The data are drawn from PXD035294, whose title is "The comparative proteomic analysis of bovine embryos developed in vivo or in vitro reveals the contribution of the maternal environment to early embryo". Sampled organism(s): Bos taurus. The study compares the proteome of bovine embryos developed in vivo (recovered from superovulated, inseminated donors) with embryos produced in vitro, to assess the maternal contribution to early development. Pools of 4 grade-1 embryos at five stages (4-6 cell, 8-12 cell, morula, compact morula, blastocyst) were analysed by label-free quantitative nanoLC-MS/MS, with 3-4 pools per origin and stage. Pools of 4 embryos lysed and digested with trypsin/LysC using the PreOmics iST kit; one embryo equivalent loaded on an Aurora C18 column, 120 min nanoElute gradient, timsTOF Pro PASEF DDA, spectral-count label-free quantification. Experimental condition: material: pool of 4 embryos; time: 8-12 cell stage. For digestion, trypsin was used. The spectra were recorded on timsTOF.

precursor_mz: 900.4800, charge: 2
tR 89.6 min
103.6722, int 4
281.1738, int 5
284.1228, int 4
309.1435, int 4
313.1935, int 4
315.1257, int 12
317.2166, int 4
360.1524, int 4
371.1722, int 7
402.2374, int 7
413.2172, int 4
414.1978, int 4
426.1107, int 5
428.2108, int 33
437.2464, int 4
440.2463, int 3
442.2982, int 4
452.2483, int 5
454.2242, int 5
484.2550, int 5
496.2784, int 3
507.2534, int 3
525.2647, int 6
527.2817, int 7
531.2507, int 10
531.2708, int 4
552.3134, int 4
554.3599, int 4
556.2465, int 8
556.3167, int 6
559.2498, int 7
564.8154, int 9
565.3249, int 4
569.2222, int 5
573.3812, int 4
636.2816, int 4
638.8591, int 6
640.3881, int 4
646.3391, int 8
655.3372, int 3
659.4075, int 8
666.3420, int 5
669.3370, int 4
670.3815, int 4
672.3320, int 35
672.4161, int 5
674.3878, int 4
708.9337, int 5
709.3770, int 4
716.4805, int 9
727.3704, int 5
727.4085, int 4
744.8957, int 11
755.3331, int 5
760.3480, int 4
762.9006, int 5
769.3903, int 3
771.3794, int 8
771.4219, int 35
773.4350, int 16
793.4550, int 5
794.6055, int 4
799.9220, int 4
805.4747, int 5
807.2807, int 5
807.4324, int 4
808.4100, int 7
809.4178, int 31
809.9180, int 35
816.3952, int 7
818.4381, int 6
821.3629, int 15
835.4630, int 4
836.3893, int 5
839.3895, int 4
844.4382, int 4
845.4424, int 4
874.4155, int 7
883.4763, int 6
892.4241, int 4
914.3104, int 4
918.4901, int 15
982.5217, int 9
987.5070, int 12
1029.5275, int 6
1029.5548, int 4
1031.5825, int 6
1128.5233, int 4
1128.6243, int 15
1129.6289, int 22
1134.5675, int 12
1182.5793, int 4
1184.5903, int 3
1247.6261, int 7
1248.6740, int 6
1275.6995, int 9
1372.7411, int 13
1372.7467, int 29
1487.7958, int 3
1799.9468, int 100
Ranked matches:
1. LAQDPFPLFPGEVLEK (confidence 99%)
PTMs: none
Formula: C86H130N18O24
Monoisotopic mass: 1798.9505 Da
Backbone bonds with an ion: 8 of 15
Protein match: Major vault protein (MVP, Q3SYU9)
Species: Bos taurus
Observed mass: 1798.945 Da
Residues the ladder does not order: L1-A2, P10-K16
Matched peaks:
ion	m/z
precursor	1799.9468
y7	771.4219
b6	672.3320
b4	428.2108
y12	1372.7467
y8	918.4901
y10	1128.6243
y10++	564.8154
y11	1275.6995
y14++	808.4100
b9	1029.5275
b5	525.2647
y9	1031.5825
int(PGE)	284.1228
int(DPF)	360.1524
b7	769.3903
y13	1487.7958
int(PGEVL)	496.2784
b5-H2O	507.2534